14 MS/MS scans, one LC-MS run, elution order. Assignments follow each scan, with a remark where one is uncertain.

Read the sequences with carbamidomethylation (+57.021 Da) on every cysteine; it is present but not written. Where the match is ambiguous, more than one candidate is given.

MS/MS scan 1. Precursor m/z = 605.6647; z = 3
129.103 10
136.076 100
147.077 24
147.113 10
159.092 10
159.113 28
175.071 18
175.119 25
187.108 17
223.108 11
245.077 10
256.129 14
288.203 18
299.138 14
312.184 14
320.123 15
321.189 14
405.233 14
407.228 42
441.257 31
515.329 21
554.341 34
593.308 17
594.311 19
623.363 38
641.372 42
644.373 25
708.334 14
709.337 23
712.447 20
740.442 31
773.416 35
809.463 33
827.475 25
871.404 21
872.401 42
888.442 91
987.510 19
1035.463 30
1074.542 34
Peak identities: y1 at 175.119, y2 at 288.203, y4 at 515.329, y5 at 644.373, y6 at 773.416, y7 at 888.442, y8 at 987.510, y9 at 1074.542, b4 at 441.257, b5 at 554.341, b6 at 641.372, b6^2 at 321.189, b7 at 740.442, b8 at 827.475, b6-18 at 623.363, b6-18^2 at 312.184, b8-18 at 809.463, b8-18^2 at 405.233, a7 at 712.447, int SV-28 at 159.113, int SV at 187.108, int DE at 245.077
Interpretation: RGQVLSVSVDEENIIR picked at isotope +1 [0.99]
PTMs: none; Molecular formula: C76H132N24O27; Protein's organism: Psylliodes chrysocephalus

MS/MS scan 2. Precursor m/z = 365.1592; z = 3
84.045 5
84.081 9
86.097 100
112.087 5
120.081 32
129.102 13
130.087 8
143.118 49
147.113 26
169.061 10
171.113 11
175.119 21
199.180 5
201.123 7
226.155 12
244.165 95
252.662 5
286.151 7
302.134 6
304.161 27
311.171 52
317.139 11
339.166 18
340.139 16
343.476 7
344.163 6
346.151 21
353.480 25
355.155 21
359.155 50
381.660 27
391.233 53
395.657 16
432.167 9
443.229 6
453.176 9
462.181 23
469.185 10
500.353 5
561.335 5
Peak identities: none made
Interpretation: no reliable match

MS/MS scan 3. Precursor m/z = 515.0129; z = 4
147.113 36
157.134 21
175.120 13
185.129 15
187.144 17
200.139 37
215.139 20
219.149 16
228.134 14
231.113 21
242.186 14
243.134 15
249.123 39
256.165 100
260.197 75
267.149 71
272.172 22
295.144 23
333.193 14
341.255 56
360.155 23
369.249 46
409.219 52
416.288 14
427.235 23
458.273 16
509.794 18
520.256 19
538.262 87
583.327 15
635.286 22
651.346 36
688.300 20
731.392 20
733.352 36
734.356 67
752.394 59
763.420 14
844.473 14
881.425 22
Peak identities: y1 at 147.113, y2 at 260.197, y7 at 763.420, y10^2 at 509.794, y11^2 at 583.327, b2 at 228.134, b6 at 688.300, y2-18 at 242.186, a2 at 200.139
Interpretation: NIEMEATTFAALTHHAGIK picked at isotope +2 [0.85]
PTMs: none; Molecular formula: C90H143N25O28S; Protein's organism: Psylliodes chrysocephalus

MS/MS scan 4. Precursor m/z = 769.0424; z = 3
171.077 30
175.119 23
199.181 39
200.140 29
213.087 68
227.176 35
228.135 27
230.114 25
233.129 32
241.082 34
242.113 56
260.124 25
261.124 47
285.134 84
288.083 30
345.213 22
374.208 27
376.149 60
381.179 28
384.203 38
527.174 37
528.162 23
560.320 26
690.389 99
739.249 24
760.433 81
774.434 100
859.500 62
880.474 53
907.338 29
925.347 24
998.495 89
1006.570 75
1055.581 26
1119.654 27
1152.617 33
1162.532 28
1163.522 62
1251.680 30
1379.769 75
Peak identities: y1 at 175.119, y4 at 560.320, y6 at 760.433, y7 at 859.500, y8 at 1006.570, y9 at 1119.654, y11 at 1379.769, y11^2 at 690.389, y13^2 at 774.434, y15^2 at 880.474, b9 at 925.347, b2-17 at 241.082, b5-18 at 527.174, b5-17 at 528.162, b7-18 at 739.249, b9-18 at 907.338, a2 at 230.114, int DP at 213.087, int PY-28 at 233.129, int PY at 261.124, int GDD at 288.083, int PYL at 374.208, int PDPA at 381.179
Interpretation: QEGDDPDPAPYLFVSLEQKR picked at isotope +1 [0.90]
PTMs: none; Molecular formula: C102H154N26O35; Protein's organism: Psylliodes chrysocephalus

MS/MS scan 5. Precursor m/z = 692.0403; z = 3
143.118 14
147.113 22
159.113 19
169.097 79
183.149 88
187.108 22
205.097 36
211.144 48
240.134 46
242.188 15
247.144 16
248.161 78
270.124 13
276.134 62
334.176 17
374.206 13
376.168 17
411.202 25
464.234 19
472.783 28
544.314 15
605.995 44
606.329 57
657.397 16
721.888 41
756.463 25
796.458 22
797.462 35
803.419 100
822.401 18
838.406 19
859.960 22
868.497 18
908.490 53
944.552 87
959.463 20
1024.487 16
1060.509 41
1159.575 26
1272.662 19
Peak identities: y1 at 147.113, y2 at 248.161, y4 at 464.234, y7 at 822.401, y8 at 959.463, y9 at 1060.509, y10 at 1159.575, y11 at 1272.662, y13^2 at 721.888, y14^2 at 803.419, y15^2 at 859.960, y16^2 at 908.490, y16^3 at 605.995, b2 at 187.108, b2-18 at 169.097, b3-18 at 240.134, a2 at 159.113, int PI-28 at 183.149, int PI at 211.144, int IYG at 334.176, int PIY at 374.206, int PIYGL at 544.314, int PIYGLL at 657.397, y16^3+i at 606.329
Interpretation: VSAPIYGLLVTHMQVTDTK picked at isotope +1 [0.99]
PTMs: none; Molecular formula: C93H153N23O28S; Protein's organism: Psylliodes chrysocephalus

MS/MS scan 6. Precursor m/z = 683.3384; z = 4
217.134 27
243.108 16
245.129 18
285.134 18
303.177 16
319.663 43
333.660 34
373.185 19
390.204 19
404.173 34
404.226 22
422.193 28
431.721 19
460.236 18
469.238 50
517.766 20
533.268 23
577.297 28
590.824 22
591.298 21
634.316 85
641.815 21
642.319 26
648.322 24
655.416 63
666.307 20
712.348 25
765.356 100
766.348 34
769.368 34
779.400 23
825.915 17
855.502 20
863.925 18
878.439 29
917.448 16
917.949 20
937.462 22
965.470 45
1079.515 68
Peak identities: none made
Interpretation: no reliable match

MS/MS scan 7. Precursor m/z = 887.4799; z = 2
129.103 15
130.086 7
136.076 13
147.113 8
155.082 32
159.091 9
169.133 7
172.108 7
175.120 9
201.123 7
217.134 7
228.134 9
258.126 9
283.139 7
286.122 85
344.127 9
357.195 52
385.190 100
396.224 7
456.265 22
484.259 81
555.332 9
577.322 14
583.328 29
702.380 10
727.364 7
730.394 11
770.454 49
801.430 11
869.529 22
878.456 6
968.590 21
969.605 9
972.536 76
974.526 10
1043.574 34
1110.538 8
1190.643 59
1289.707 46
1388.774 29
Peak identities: y1 at 147.113, y5 at 577.322, y9 at 972.536, y10 at 1043.574, y11 at 1190.643, y12 at 1289.707, y13 at 1388.774, b2 at 155.082, b3 at 286.122, b4 at 385.190, b5 at 484.259, b6 at 583.328, b7 at 730.394, b8 at 801.430, y1-18 at 129.103, y1-17 at 130.086, a3 at 258.126, a4 at 357.195, a5 at 456.265, a6 at 555.332, int NI at 228.134, int PAN at 283.139, int PANI at 396.224
Interpretation: PGMVVVFAPANITTEVK picked at isotope +1 [0.90]
PTMs: none; Molecular formula: C81H133N19O23S

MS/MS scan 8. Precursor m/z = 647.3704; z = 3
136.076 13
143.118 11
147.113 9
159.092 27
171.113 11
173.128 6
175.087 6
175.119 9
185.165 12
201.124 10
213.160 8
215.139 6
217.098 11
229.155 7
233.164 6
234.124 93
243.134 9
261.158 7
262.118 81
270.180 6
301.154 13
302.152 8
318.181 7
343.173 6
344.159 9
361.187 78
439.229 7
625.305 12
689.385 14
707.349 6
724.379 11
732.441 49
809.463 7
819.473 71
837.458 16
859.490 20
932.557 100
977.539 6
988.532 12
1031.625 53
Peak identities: y1 at 147.113, y6 at 689.385, y8 at 859.490, y9 at 988.532, b5 at 439.229, b6 at 625.305, b7 at 724.379, b8 at 837.458, y2-17 at 229.155, y4-17^2 at 215.139, b7-17 at 707.349, a8 at 809.463, Imm-W at 159.092
Interpretation: VPAGNWVLIEGIDQSIVK picked at isotope +2 [0.90]
PTMs: none; Molecular formula: C89H144N22O26; Protein's organism: Psylliodes chrysocephalus

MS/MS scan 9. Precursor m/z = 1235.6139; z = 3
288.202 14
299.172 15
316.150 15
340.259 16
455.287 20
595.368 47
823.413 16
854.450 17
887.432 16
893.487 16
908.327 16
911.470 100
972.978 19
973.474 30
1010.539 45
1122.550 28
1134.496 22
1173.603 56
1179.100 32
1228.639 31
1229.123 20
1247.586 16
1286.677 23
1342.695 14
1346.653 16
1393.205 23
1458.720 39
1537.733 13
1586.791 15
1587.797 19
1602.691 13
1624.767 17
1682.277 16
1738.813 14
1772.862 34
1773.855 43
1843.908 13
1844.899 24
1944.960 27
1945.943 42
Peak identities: y2 at 288.202, y5 at 595.368, y8 at 854.450, y9 at 911.470, y10 at 1010.539, y11 at 1173.603, y12 at 1286.677, y14 at 1458.720, y15 at 1586.791, y17 at 1772.862, y18 at 1843.908, y19 at 1944.960, y19^2 at 972.978, y22^2 at 1122.550, y23^2 at 1179.100, y24^2 at 1228.639, y26^2 at 1342.695, y27^2 at 1393.205, y29^2 at 1537.733, y31^2 at 1624.767, y32^2 at 1682.277, y33^2 at 1738.813, b3 at 340.259, b4 at 455.287, b10 at 1134.496, b11 at 1247.586, b12 at 1346.653, int LDS at 316.150, y19^2+i at 973.474, y15+i at 1587.797, y17+i at 1773.855, y18+i at 1844.899
Interpretation: LILDSSCETDIVIN[Deamidated]AITAGEQGDIYVGGSDGHIIR picked at isotope +2 [0.70]; alternatively LILDSSCETDIVINAITAGEQ[Deamidated]GDIYVGGSDGHIIR picked at isotope +2 [0.15]
Protein's organism: Psylliodes chrysocephalus

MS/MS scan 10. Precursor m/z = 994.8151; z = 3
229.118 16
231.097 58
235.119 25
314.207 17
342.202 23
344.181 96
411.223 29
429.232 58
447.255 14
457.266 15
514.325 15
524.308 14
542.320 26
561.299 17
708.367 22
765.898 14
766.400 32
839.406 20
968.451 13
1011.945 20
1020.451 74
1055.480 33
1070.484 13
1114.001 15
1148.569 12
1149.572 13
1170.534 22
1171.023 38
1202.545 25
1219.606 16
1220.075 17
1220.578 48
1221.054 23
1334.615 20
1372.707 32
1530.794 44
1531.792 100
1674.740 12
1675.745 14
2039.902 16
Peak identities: y4 at 447.255, y5 at 561.299, y6 at 708.367, y7 at 839.406, y8 at 968.451, y9 at 1055.480, y10 at 1202.545, y14 at 1674.740, y17 at 2039.902, y17^2 at 1020.451, y20^2 at 1170.534, b3 at 314.207, b4 at 429.232, b5 at 542.320, y17-17^2 at 1011.945, b4-18 at 411.223, b5-18 at 524.308, a5 at 514.325, int LLD at 342.202, y14+i at 1675.745
Interpretation: SLLDLVNSVPHMTNEQFSEMFNSNVK picked at isotope +2 [0.95]
PTMs: none; Molecular formula: C129H202N34O43S2; Protein's organism: Psylliodes chrysocephalus

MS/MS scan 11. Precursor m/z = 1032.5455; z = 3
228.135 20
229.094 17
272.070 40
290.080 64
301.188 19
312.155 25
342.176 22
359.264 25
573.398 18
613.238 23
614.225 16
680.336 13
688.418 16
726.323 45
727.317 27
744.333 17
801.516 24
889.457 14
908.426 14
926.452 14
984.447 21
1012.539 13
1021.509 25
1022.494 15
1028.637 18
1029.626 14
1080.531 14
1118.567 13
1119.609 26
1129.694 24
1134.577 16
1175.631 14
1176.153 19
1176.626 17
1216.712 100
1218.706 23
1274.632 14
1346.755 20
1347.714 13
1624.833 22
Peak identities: y3 at 359.264, y5 at 573.398, y6 at 688.418, y7 at 801.516, y9 at 1028.637, y10 at 1129.694, y11 at 1216.712, y18^2 at 1012.539, y20^2 at 1119.609, y21^2 at 1176.153, y24^2 at 1346.755, b2 at 290.080, b6 at 744.333, b2-18 at 272.070, b5-18 at 613.238, b5-17 at 614.225, b6-18 at 726.323, b6-17 at 727.317, int IN at 228.135, int NN at 229.094, int INN at 342.176
Interpretation: ECINNLIN[Deamidated]VHSEINNISTNLLDTILVK picked at isotope +1 [0.45]; alternatively ECINNLINVHSEIN[Deamidated]NISTNLLDTILVK picked at isotope +1 [0.15]; alternatively ECINNLINVHSEINNISTNLLDTILVK picked at isotope +2 [0.15]; alternatively ECINNLINVHSEINN[Deamidated]ISTNLLDTILVK picked at isotope +1 [0.10]
The extra dalton could be deamidation or an isotope peak.
Protein's organism: Psylliodes chrysocephalus

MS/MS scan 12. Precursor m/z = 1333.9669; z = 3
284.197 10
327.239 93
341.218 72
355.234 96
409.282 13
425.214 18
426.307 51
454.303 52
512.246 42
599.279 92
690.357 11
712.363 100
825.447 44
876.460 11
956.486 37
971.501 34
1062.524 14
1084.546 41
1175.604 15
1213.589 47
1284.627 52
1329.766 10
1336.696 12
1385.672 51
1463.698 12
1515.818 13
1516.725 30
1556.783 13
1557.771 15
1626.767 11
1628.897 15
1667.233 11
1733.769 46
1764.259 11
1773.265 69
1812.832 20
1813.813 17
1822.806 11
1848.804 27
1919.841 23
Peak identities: y3 at 425.214, y4 at 512.246, y5 at 599.279, y6 at 712.363, y7 at 825.447, y8 at 956.486, y9 at 1084.546, y10 at 1213.589, y11 at 1284.627, y12 at 1385.672, y13 at 1516.725, y15 at 1733.769, y16 at 1848.804, y17 at 1919.841, b4 at 355.234, b5 at 454.303, b16 at 1515.818, b17 at 1628.897, y34-18^2 at 1813.813, a4 at 327.239, a5 at 426.307, int LGI at 284.197, int GIIG at 341.218
Interpretation: ALGIVPDGIIGHSVGELGCAYADGCMTAEQMILSSYSR picked at isotope +1 [0.99]
PTMs: only the fixed ones; Molecular formula: C170H272N46O57S4; Protein's organism: Psylliodes chrysocephalus

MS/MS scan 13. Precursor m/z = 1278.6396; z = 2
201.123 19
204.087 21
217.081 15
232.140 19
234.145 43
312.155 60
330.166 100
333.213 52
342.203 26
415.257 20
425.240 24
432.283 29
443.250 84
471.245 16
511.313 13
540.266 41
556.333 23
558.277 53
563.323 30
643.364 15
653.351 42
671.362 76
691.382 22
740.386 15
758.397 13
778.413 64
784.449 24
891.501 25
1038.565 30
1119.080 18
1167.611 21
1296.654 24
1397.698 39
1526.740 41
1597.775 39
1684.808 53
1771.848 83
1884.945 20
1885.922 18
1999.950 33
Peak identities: y2 at 234.145, y3 at 333.213, y4 at 432.283, y5 at 563.323, y6 at 691.382, y7 at 778.413, y8 at 891.501, y9 at 1038.565, y10 at 1167.611, y11 at 1296.654, y12 at 1397.698, y13 at 1526.740, y14 at 1597.775, y15 at 1684.808, y16 at 1771.848, y18 at 1999.950, b2 at 201.123, b3 at 330.166, b4 at 443.250, b5 at 556.333, b6 at 671.362, b7 at 784.449, y4-17 at 415.257, b3-18 at 312.155, b4-18 at 425.240, b6-18 at 653.351, a6 at 643.364, int SE at 217.081, int LLD at 342.203, int ELLD at 471.245
Interpretation: ISELLDLSSAETEEFLSQMVVSK picked at isotope +1 [0.99]
PTMs: none; Molecular formula: C111H183N25O41S; Protein's organism: Psylliodes chrysocephalus

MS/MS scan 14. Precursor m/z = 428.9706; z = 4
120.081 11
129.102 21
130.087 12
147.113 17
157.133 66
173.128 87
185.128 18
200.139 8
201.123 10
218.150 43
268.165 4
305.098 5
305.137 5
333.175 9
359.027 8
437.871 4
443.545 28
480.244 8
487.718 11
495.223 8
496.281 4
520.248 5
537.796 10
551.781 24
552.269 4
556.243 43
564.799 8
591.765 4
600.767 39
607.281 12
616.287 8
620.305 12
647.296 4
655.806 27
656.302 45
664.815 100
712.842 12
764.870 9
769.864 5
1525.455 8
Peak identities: y1 at 147.113, y2 at 218.150, y3 at 333.175, y4 at 480.244, y10^2 at 616.287, y11^2 at 664.815, y13^2 at 764.870, b2 at 185.128, y1-18 at 129.102, y1-17 at 130.087, y2-18 at 200.139, y2-17 at 201.123, y10-18^2 at 607.281, y11-18^2 at 655.806, y11-17^2 at 656.302, b3-18 at 268.165, a2 at 157.133, Imm-F at 120.081
Interpretation: ALTVPELVLQMFDAK + a calcium ion in place of two protons (+37.947 Da) (site open) [0.90]
Protein's organism: Psylliodes chrysocephalus

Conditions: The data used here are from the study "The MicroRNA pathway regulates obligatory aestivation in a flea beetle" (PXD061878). Sample organism: Psylliodes chrysocephalus. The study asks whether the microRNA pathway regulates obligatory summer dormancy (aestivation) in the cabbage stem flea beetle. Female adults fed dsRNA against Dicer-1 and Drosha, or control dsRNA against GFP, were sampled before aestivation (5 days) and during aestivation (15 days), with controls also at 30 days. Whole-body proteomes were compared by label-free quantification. Sample conditions: material: whole body, adult females (pool of 4). The proteins had been digested by trypsin. The peptide ions were fragmented by HCD; the mass spectrometer was Q Exactive.